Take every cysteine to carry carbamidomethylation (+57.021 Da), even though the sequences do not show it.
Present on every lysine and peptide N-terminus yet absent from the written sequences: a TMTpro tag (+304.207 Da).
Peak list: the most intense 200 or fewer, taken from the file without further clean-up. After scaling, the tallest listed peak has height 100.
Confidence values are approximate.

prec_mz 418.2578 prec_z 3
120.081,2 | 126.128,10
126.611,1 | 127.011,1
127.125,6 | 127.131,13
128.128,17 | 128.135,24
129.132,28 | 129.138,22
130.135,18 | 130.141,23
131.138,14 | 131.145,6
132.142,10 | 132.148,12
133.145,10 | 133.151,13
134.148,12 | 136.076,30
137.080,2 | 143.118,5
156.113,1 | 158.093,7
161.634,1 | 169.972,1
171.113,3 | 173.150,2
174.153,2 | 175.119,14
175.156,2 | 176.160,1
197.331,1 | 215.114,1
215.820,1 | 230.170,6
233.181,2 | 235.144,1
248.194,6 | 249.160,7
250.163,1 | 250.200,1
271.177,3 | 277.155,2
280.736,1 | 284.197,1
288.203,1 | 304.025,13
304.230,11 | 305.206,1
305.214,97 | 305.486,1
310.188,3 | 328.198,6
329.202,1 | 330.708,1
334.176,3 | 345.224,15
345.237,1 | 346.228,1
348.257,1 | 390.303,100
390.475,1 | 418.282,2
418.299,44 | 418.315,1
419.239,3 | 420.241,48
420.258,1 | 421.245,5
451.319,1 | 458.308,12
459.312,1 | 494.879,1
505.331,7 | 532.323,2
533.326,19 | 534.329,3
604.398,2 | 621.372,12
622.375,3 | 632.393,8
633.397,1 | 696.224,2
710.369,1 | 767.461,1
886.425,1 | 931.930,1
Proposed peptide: DIVYIGLR (confidence 99%)
Modified residues: only the fixed ones | Formula: C52[13C]7H98N12[15N]2O15 | Intensity explained: 71% | Bonds covered: 7 of 7 | Taxon: Rattus norvegicus | Precursor neutral mass: 1251.752 Da | Stretches of unproven order: none
Assigned peaks: 126.13 [tag reporter]; 127.13 [tag reporter]; 127.13 [tag reporter]; 128.13 [tag reporter]; 128.14 [tag reporter]; 129.13 [tag reporter]; 129.14 [tag reporter]; 130.14 [tag reporter]; 130.14 [tag reporter]; 131.14 [tag reporter]; 131.15 [tag reporter]; 132.14 [tag reporter]; 132.15 [tag reporter]; 133.15 [tag reporter]; 133.15 [tag reporter]; 134.15 [tag reporter]; 136.08 [immonium Y]; 137.08 [immonium Y M+1]; 143.12 [int. IG-CO]; 158.09 [y1-NH3]; 171.11 [int. IG]; 175.12 [y1]; 249.16 [int. YI-CO]; 250.16 [int. YI-CO M+1]; 271.18 [y2-NH3]; 277.16 [int. YI]; 284.20 [int. IGL]; 288.20 [y2]; 305.21 [whole tag]; 328.20 [y3-NH3]; 329.20 [y3-NH3 M+1]; 334.18 [int. YIG]; 345.22 [y3]; 346.23 [y3 M+1]; 420.24 [b1]; 421.25 [b1 M+1]; 458.31 [y4]; 459.31 [y4 M+1]; 505.33 [a2]; 533.33 [b2]; 534.33 [b2 M+1]; 604.40 [a3]; 621.37 [y5]; 622.38 [y5 M+1]; 632.39 [b3]; 633.40 [b3 M+1]

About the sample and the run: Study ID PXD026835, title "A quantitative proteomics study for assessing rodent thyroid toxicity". Species of origin: Rattus norvegicus. Conditions of this sample: strain: Wistar (RjHan:WI), male; material: liver; fraction: 1. enzyme=trypsin. Which instrument and fragmentation? Q Exactive HF and HCD.